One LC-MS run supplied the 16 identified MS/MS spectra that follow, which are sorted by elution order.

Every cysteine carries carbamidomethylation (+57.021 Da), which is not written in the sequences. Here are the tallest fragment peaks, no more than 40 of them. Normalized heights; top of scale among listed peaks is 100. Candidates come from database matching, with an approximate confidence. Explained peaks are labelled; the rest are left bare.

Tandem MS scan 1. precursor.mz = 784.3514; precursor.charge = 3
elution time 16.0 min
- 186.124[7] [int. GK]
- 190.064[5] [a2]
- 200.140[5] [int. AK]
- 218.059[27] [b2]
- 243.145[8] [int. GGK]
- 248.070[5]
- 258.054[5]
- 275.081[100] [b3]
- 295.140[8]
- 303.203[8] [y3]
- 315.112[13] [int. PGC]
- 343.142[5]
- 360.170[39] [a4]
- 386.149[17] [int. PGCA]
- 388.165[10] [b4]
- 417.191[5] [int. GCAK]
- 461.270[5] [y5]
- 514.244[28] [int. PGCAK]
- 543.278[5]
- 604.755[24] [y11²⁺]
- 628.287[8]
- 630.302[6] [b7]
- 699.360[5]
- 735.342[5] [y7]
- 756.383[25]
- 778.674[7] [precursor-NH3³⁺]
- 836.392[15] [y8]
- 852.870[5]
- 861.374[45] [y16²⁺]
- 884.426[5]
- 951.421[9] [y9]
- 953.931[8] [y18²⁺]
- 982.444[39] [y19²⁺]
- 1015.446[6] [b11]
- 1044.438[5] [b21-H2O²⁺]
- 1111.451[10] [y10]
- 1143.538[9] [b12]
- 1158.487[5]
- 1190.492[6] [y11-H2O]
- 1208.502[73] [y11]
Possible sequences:
1) CGGIGGKPGCAKPCDTCNGTGVK - 99%
Chemical formula: C92H155N31O33S4 | Calculated monoisotopic mass: 2350.0286 Da | Precursor mass error: +1.6 ppm | Backbone bonds with an ion: 13 of 22 | Residues whose order the peaks leave open: C1-G2, G6-K7, P8-A11, C17-N18, G19-T20, G21-K23

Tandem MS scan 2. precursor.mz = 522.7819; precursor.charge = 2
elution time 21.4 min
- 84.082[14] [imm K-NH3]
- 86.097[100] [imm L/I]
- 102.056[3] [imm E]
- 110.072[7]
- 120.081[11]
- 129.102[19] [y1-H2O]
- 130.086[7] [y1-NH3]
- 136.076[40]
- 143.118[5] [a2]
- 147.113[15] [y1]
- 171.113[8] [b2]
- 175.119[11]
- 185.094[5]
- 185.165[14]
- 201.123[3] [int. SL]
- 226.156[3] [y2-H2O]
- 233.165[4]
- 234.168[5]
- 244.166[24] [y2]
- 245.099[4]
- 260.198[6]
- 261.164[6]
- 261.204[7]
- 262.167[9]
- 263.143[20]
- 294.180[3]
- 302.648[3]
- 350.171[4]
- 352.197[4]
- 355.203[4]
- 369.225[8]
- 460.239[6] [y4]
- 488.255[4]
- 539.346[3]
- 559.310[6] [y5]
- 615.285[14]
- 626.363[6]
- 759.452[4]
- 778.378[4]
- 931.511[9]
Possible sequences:
1) IGDSLVSEPK - 99%
Chemical formula: C45H77N11O17 | Calculated monoisotopic mass: 1043.5499 Da | Precursor mass error: -0.6 ppm | Backbone bonds with an ion: 5 of 9 | Residues whose order the peaks leave open: I1-G2, D3-L5, S7-E8

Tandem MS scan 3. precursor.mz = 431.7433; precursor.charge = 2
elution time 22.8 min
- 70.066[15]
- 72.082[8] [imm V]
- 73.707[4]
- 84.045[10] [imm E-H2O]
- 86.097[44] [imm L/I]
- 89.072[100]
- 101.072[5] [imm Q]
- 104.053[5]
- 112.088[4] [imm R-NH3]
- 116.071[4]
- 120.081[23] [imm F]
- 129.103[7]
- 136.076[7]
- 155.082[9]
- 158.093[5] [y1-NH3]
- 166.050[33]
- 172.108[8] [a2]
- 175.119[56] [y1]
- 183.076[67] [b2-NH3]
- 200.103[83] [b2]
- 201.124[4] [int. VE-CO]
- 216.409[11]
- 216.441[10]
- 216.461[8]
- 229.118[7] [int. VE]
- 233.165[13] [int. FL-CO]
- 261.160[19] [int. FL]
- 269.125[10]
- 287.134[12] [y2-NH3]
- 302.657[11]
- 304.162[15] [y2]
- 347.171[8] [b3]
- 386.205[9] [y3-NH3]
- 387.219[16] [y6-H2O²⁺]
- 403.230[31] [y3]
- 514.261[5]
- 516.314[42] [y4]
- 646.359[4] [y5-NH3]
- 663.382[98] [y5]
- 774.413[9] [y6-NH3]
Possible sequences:
1) AQFLVER - 99%
Chemical formula: C39H63N11O11 | Calculated monoisotopic mass: 861.4709 Da | Precursor mass error: +1.4 ppm | Backbone bonds with an ion: 5 of 6 | Residues whose order the peaks leave open: A1-Q2

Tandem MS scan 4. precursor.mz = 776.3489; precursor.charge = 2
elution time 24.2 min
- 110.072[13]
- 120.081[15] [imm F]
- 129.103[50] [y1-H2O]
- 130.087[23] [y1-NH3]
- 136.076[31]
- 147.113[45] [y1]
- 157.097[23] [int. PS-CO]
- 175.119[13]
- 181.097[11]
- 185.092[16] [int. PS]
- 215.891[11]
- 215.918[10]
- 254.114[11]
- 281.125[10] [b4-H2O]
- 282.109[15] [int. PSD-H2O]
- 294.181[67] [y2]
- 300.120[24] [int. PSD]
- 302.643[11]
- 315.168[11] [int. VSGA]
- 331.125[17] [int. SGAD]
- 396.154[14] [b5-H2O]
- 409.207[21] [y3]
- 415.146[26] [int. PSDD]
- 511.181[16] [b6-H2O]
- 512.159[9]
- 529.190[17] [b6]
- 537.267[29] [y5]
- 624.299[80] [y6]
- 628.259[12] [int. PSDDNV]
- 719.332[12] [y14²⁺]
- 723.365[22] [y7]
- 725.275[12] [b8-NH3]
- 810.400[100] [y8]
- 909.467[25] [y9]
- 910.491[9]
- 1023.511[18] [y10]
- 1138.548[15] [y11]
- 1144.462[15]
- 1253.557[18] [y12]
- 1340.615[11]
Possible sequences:
1) GGPSDDNVSVSGADFK - 99%
Chemical formula: C64H98N18O27 | Calculated monoisotopic mass: 1550.6849 Da | Precursor mass error: -1.1 ppm | Backbone bonds with an ion: 12 of 15 | Residues whose order the peaks leave open: P3-S4, G12-A13

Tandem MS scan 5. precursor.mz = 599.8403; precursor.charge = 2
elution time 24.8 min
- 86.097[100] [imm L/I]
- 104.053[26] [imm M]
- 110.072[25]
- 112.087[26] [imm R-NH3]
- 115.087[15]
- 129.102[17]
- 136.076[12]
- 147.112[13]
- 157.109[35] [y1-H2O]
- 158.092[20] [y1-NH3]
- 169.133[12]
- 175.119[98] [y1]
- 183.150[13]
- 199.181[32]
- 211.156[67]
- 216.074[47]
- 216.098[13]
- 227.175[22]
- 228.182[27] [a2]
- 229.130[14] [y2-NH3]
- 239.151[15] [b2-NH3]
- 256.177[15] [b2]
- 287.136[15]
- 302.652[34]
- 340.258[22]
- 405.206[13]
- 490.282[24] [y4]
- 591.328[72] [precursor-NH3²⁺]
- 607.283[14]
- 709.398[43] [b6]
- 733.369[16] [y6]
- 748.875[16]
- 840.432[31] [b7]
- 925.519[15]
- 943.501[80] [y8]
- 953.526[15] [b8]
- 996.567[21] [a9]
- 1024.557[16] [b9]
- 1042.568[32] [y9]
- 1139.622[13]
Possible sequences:
1) RVPINEMLAR - 99%
Chemical formula: C51H91N17O14S | Calculated monoisotopic mass: 1197.6652 Da | Precursor mass error: +0.7 ppm | Backbone bonds with an ion: 7 of 9 | Residues whose order the peaks leave open: P3-I4, N5-E6

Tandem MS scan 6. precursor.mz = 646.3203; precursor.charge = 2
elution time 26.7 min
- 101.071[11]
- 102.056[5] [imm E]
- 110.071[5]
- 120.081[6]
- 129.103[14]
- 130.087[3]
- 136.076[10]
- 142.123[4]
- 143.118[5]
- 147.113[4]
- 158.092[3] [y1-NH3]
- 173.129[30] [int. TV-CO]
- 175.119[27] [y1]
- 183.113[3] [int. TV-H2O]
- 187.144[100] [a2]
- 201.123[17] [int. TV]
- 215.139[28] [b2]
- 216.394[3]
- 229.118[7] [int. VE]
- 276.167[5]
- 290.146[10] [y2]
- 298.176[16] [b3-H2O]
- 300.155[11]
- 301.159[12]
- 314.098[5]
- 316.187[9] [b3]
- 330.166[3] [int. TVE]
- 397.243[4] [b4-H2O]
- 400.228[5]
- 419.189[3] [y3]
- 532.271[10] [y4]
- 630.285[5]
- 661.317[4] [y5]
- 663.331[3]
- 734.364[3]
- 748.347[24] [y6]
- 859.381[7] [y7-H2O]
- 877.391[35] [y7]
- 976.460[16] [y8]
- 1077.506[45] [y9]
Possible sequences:
1) TITVESEIEDR - 99%
Chemical formula: C53H90N14O23 | Calculated monoisotopic mass: 1290.6303 Da | Precursor mass error: -3.3 ppm | Backbone bonds with an ion: 9 of 10 | Residues whose order the peaks leave open: T1-I2

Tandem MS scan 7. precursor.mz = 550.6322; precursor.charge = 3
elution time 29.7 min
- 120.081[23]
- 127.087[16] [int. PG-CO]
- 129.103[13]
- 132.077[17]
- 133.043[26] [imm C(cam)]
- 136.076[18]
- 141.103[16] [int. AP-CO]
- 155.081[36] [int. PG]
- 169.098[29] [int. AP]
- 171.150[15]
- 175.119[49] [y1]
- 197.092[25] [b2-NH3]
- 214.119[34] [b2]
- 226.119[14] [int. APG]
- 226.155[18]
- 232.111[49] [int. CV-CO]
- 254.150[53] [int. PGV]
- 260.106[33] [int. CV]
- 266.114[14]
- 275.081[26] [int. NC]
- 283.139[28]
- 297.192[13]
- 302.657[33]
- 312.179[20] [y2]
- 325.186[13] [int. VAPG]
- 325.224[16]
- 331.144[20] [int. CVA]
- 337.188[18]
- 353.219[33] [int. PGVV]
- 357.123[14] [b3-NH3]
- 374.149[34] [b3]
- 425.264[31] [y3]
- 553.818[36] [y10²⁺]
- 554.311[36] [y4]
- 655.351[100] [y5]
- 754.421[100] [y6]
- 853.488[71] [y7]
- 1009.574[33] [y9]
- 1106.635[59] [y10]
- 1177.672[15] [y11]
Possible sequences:
1) VNCVAPGVVVTELHR - 99%
Chemical formula: C71H120N22O21S | Calculated monoisotopic mass: 1648.8719 Da | Precursor mass error: +1.7 ppm | Backbone bonds with an ion: 12 of 14 | Residues whose order the peaks leave open: V1-N2, G7-V8

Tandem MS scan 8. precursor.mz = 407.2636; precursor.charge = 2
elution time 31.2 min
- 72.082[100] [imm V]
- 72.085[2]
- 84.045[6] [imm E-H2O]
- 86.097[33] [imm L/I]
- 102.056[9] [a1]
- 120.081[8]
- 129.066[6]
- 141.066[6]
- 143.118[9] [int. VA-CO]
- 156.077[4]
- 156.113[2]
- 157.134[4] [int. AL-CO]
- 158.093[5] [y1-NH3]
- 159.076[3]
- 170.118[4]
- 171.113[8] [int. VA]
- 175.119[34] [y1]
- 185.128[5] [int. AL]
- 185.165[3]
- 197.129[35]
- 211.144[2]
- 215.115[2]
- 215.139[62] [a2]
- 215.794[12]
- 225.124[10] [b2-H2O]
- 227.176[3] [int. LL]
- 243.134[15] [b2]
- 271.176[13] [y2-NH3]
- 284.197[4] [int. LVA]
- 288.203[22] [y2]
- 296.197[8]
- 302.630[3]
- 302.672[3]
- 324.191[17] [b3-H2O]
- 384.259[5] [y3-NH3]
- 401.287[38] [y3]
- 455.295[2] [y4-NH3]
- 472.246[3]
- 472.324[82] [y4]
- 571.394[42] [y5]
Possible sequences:
1) ELVALLR - 99%
Chemical formula: C37H68N10O10 | Calculated monoisotopic mass: 812.5120 Da | Precursor mass error: +0.8 ppm | Backbone bonds with an ion: 5 of 6 | Residues whose order the peaks leave open: E1-L2

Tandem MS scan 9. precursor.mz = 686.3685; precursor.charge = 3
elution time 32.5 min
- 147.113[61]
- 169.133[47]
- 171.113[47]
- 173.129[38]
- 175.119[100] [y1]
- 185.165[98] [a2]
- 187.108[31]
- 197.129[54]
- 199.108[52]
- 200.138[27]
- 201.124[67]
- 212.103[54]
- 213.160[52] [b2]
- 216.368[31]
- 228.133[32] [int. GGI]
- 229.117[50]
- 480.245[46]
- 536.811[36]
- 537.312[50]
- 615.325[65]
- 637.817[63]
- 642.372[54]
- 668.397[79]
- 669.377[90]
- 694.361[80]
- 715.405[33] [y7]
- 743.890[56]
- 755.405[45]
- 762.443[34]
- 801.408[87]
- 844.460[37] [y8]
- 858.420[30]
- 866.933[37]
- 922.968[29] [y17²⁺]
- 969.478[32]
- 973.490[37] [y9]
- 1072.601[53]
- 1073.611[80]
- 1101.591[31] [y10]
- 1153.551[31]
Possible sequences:
1) VLNLSDNSLKEEGGIEIAR - 90%
Chemical formula: C87H149N25O32 | Calculated monoisotopic mass: 2056.0800 Da | Precursor mass error: +1.8 ppm | Backbone bonds with an ion: 6 of 18 | Residues whose order the peaks leave open: V1-L2, N3-L9, G13-A18

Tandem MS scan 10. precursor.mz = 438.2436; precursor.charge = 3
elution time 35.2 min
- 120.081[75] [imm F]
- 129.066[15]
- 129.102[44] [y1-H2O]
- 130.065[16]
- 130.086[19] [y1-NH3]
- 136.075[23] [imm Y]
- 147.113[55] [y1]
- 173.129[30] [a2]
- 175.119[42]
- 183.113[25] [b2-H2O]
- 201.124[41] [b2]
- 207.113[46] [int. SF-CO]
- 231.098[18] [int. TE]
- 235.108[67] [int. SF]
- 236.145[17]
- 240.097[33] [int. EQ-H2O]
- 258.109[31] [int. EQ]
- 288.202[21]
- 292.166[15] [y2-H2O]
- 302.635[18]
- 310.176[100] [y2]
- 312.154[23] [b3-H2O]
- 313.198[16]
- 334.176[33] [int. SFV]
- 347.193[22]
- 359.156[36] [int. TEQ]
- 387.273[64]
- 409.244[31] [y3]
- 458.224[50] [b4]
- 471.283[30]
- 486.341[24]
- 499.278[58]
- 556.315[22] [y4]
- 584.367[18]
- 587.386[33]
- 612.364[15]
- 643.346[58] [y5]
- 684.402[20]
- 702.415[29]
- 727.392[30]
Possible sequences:
1) VTEQVLSFVYK - 99%
Chemical formula: C62H97N13O18 | Calculated monoisotopic mass: 1311.7075 Da | Precursor mass error: +1.2 ppm | Backbone bonds with an ion: 7 of 10 | Residues whose order the peaks leave open: V1-T2, E3-Q4, V5-L6
Probable co-eluting peptide: RVGWLDTVVLR/3 at m/z 438.59, with 175.119: y1 | 288.202: y2 | 313.198: b3 | 387.273: y3 | 486.341: y4 | 499.278: b4 | 587.386: y5 | 612.364: b5 | 702.415: y6 | 727.392: b6

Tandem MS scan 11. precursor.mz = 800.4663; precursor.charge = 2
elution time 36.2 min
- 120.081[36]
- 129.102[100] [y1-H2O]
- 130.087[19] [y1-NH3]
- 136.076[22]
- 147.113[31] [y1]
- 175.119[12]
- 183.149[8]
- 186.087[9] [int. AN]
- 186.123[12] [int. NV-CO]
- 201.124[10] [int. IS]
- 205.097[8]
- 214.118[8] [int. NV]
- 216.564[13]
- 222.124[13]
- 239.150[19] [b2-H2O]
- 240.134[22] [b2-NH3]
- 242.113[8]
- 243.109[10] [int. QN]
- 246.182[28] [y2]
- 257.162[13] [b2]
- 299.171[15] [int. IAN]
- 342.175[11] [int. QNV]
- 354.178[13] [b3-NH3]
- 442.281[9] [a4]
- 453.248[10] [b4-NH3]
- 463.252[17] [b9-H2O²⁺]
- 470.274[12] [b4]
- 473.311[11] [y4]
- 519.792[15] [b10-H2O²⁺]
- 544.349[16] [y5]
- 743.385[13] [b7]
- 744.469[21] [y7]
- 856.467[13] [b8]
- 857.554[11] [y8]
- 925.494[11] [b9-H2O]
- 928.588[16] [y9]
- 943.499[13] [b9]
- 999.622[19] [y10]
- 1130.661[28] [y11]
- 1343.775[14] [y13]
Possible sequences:
1) KQNVMAAISIANIVK - 99%
Chemical formula: C70H126N20O20S | Calculated monoisotopic mass: 1598.9178 Da | Precursor mass error: +0.2 ppm | Backbone bonds with an ion: 11 of 14 | Residues whose order the peaks leave open: K1-Q2, N3-V4, N12-I13

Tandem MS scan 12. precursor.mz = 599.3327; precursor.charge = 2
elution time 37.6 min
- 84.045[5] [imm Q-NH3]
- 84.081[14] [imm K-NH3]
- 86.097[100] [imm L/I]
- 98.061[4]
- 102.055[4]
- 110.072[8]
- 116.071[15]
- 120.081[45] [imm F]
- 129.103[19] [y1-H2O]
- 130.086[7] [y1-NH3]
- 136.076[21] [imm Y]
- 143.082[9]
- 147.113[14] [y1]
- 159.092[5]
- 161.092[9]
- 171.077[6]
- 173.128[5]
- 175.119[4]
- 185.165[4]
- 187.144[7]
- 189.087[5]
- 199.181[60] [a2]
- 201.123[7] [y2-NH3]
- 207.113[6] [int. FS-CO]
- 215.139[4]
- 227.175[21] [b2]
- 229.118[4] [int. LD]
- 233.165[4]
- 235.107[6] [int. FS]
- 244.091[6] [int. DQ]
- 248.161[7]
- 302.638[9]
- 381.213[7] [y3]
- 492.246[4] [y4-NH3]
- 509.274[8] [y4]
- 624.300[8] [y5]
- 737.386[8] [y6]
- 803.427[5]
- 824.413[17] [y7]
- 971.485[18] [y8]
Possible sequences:
1) LLFSLDQYAK - 99%
Chemical formula: C57H88N12O16 | Calculated monoisotopic mass: 1196.6441 Da | Precursor mass error: +5.6 ppm | Backbone bonds with an ion: 7 of 9 | Residues whose order the peaks leave open: Y8-A9

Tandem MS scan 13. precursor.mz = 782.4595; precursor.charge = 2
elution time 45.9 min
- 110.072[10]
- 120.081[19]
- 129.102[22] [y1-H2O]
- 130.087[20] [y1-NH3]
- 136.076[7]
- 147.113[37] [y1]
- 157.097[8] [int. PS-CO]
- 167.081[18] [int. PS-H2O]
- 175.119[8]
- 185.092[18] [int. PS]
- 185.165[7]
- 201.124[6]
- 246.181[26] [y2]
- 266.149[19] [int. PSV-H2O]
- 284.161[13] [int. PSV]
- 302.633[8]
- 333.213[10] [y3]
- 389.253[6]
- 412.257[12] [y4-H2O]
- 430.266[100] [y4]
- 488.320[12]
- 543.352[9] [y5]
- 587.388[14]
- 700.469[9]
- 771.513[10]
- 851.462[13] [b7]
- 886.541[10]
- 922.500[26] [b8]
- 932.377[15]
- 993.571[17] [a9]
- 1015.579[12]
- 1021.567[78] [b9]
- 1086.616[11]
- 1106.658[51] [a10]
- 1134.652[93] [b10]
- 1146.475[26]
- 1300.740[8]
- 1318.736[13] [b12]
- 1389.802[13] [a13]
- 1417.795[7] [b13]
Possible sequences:
1) [-17.0265]-QILDRLEAVIPSVK - 99%
Chemical formula: C71H122N18O21 | Calculated monoisotopic mass: 1562.9032 Da | Precursor mass error: +0.8 ppm | Backbone bonds with an ion: 7 of 13 | Residues whose order the peaks leave open: Q1-E7

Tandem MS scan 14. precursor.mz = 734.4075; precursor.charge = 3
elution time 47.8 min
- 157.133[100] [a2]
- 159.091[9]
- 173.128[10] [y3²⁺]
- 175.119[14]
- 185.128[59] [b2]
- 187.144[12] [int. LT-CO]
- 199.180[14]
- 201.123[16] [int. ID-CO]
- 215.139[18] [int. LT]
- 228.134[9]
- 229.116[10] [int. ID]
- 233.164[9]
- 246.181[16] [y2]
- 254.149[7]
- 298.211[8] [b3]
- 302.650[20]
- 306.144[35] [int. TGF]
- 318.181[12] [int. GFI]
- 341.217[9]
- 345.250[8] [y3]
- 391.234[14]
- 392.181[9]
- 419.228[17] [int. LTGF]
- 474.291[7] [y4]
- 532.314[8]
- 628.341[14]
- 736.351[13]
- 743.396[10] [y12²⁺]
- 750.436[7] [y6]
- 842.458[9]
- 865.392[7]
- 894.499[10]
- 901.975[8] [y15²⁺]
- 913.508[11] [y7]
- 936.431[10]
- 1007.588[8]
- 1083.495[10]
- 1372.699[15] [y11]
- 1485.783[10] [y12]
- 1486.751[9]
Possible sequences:
1) ALLTGFIIDTDKYYLEVVK - 99%
Chemical formula: C105H165N21O30 | Calculated monoisotopic mass: 2200.2031 Da | Precursor mass error: -1.1 ppm | Backbone bonds with an ion: 10 of 18 | Residues whose order the peaks leave open: A1-L2, G5-I7, D9-K12, Y14-L15, V18-K19
Probable co-eluting peptide: KIPQNEAIIIFAEGNFWGR/3 at m/z 735.06, with 175.119: y1 | 736.351: y6 | 865.392: y7 | 894.499: b8 | 936.431: y8 | 1007.588: b9 | 1083.495: y9

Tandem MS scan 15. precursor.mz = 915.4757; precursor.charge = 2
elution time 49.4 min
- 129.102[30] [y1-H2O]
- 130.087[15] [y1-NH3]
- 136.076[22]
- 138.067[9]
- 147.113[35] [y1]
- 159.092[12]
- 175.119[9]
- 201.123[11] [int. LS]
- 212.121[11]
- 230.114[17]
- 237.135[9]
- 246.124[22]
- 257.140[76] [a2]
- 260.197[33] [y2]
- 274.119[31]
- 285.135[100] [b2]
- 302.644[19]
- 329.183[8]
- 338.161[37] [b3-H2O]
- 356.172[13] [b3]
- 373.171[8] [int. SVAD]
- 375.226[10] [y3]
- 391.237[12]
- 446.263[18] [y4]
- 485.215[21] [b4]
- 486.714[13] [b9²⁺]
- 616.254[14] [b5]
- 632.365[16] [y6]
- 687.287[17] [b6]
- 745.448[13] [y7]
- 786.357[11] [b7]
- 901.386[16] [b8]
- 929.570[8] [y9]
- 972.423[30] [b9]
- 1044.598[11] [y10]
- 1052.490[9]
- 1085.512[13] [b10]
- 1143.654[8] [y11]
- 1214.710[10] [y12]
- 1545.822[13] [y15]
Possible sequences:
1) HFAEMAVDAILSVADIK - 99%
Chemical formula: C82H132N20O25S | Calculated monoisotopic mass: 1828.9393 Da | Precursor mass error: -1.4 ppm | Backbone bonds with an ion: 14 of 16 | Residues whose order the peaks leave open: H1-F2, S12-V13

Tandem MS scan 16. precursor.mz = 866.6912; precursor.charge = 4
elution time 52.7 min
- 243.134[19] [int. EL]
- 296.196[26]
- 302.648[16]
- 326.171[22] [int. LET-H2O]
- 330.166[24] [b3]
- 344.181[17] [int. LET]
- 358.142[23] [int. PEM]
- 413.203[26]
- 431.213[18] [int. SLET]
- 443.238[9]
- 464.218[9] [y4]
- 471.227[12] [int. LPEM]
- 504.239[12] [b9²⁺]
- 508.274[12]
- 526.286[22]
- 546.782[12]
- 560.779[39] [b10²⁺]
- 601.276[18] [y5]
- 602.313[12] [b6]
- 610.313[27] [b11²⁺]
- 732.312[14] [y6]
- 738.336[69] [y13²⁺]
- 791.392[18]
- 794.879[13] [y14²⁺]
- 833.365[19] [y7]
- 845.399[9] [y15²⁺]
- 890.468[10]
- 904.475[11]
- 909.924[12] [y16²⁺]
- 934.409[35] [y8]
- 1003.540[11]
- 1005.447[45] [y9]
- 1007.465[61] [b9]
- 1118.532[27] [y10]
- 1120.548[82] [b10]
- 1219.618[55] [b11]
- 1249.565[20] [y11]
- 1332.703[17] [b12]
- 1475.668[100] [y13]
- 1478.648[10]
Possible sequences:
1) SELSGKFEELVLLSLETLPEMLATTMHDAMK - 99%
Chemical formula: C152H251N35O50S3 | Calculated monoisotopic mass: 3462.7336 Da | Precursor mass error: +0.6 ppm | Backbone bonds with an ion: 18 of 30 | Residues whose order the peaks leave open: S1-L3, S4-K6, F7-E9, L13-L15, P19-E20, D28-K31

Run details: Sampled organism(s): Echinococcus multilocularis. Proteins were subjected to digestion with trypsin. The method of fragmentation was HCD.